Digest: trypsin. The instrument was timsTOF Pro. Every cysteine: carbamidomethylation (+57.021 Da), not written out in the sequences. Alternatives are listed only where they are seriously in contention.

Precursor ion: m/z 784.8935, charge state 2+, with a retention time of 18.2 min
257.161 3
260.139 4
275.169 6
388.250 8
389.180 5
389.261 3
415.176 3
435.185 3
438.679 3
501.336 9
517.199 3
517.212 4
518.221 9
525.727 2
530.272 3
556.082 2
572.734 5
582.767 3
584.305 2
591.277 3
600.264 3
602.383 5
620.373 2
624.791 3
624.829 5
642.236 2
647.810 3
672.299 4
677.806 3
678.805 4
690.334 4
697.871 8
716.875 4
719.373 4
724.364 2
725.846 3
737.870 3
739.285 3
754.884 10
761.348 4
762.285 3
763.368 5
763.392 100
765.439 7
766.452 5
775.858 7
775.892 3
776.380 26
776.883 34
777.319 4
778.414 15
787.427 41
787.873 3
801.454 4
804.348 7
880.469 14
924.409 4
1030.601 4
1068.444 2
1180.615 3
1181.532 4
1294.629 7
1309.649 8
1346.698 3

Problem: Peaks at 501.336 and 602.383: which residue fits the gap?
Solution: They sit 101.047 apart, and that matches threonine (T) (residue mass 101.048).

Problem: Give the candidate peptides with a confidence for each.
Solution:
  MKEEK(+43.01)DYTILQK | 0.90

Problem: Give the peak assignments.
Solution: 275.169 is y2, 388.250 is y3, 501.336 is y4, 602.383 is y5, 765.439 is y6, 880.469 is y7, 1180.615 is y9, 1309.649 is y10, 719.373 is y11^2, 260.139 is b2, 389.180 is b3, 518.221 is b4, 804.348 is b6, 1068.444 is b8, 1181.532 is b9, 591.277 is b9^2, 1294.629 is b10, 647.810 is b10^2, 672.299 is b5-NH3, 525.727 is b8-H2O^2, 582.767 is b9-NH3^2, 775.892 is prec-H2O^2, 776.380 is prec-NH3^2, 776.883 is prec-NH3^2+i

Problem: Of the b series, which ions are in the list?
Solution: b2, b3, b4, b6, b8, b9 and b10.

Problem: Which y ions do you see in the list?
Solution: y2, y3, y4, y5, y6, y7, y9, y10 and y11.

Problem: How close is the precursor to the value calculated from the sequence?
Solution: The calculated m/z comes out at 784.9031, for an error of -12.2 ppm.

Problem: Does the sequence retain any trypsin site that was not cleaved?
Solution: Cleavage did not occur after K2; the total is 1.